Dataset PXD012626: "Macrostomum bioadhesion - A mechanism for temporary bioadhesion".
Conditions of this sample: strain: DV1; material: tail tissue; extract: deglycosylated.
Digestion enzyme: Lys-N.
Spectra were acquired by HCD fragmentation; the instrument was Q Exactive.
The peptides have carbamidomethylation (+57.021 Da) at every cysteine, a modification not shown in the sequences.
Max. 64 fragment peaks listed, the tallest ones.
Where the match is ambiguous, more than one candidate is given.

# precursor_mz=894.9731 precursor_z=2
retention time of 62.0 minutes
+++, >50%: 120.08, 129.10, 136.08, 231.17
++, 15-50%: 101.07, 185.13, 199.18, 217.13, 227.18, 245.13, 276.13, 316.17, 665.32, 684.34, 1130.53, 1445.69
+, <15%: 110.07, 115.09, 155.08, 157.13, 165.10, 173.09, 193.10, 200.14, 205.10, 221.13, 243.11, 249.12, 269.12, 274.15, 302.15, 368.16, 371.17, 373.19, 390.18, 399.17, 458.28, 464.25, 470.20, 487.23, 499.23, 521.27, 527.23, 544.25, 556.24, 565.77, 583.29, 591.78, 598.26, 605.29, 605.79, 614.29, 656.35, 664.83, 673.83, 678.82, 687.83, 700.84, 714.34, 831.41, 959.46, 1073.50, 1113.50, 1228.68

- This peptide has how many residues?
  The peptide has 16 residues.

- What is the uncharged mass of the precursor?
  The neutral mass is 1787.932 Da, from (m/z − 1.00728) × 2.

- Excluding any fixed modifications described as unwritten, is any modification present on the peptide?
  No, there is none to report.

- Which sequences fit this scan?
  KSTFGYFQNGPFAILV
Probability: 0.99

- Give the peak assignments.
    101.07 immonium Q
  120.08 immonium F
  136.08 immonium Y
  155.08 internal-GP
  157.13 internal-AI-CO
  185.13 internal-AI
  199.18 internal-IL-CO
  205.10 internal-FG
  217.13 internal-PF-CO
  221.13 internal-TF-CO
  227.18 internal-IL
  231.17 y2+
  243.11 internal-QN
  245.13 internal-PF
  249.12 internal-TF
  269.12 internal-NGP
  276.13 internal-FQ
  302.15 internal-GPF
  316.17 internal-PFA
  368.16 internal-FGY
  373.19 internal-GPFA
  390.18 internal-FQN
  464.25 b4+
  521.27 b5+
  565.77 b10++
  605.29 b11-H2O++
  605.79 b11-NH3++
  614.29 b11++
  678.82 b12-H2O++
  684.34 b6+
  687.83 b12++
  714.34 b13-H2O++
  831.41 b7+
  959.46 b8+
  1073.50 b9+
  1113.50 b10-NH3+
  1130.53 b10+
  1445.69 b13+

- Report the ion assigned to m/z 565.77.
  m/z 565.77: b10++, the first 10 residues (KSTFGYFQNG), charge 2+.

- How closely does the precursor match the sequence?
  The theoretical value, m/z 894.9696, yields a relative error of +3.9 ppm.

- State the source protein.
  Dynein light chain (BOX15_Mlig021901g2, A0A267GS77), residues 90 to 105; the same sequence is also encoded elsewhere (other genes: 2).

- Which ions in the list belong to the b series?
  b4, b5, b6, b7, b8, b9, b10, b11, b12 and b13.